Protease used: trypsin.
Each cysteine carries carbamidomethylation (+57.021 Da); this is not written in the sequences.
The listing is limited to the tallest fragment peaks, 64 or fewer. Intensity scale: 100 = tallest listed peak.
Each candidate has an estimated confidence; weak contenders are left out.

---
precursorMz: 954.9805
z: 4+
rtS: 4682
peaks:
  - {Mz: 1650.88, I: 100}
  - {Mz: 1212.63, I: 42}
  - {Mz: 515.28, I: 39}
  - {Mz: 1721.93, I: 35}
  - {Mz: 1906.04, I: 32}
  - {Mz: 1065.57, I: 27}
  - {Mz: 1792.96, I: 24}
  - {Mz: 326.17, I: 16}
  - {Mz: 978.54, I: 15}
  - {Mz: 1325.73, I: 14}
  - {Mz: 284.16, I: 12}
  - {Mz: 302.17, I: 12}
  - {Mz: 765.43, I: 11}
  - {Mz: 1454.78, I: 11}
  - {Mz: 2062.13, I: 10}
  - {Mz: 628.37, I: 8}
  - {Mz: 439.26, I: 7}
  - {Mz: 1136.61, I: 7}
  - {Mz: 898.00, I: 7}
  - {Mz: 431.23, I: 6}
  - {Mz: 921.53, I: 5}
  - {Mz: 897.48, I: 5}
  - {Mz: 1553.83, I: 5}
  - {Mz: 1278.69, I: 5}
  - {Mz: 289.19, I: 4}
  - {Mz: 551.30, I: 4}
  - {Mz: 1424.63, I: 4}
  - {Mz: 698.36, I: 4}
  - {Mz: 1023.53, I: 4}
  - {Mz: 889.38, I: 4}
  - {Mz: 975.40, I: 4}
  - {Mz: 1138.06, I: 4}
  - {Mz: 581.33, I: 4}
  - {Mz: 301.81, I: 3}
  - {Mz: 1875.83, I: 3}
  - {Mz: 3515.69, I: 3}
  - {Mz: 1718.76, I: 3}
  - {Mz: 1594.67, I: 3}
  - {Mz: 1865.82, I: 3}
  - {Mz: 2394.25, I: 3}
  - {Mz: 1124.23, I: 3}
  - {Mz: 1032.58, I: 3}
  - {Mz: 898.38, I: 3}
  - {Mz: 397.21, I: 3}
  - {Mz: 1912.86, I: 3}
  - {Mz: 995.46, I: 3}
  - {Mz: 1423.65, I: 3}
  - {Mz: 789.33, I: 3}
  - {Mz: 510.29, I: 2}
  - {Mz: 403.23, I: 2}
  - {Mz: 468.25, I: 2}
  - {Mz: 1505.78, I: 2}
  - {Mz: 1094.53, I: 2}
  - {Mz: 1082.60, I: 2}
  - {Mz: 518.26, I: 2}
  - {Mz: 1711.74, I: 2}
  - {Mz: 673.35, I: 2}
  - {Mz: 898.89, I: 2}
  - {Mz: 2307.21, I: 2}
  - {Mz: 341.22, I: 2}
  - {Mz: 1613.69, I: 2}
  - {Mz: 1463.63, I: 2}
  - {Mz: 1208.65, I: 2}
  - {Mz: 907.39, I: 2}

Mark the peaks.
289.19 y3 +AAK; 515.28 y5 +PE; 628.37 y6 +L; 765.43 y7 +H; 921.53 y9 +GV; 978.54 y10 +G; 1065.57 y11 +S; 1212.63 y12 +F; 1325.73 y13 +I; 1454.78 y14 +E; 1553.83 y15 +V; 1650.88 y16 +P; 1721.93 y17 +A; 1792.96 y18 +A; 1906.04 y19 +L; 2062.13 y21 +GV; 2307.21 y24 +GST; 2394.25 y25 +S; 1094.53 y33+++; 3515.69 y35 +FS; 302.17 b3 +SLT; 1423.65 b13; 284.16 b3-H2O; 431.23 b4-H2O; 518.26 b5-H2O; 898.38 b18-NH3++; 326.17 internal PVE; 341.22 internal GVLA; 397.21 internal APVE; 439.26 internal PVEI

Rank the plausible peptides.
SLTFSNSEEDKGQSGSTGVLAAPVEIFSGGVHLPEAAK
Confidence: 99%
Lower-ranked matches: n/a

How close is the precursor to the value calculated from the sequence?
Computed m/z 954.9786, giving +2.0 ppm error.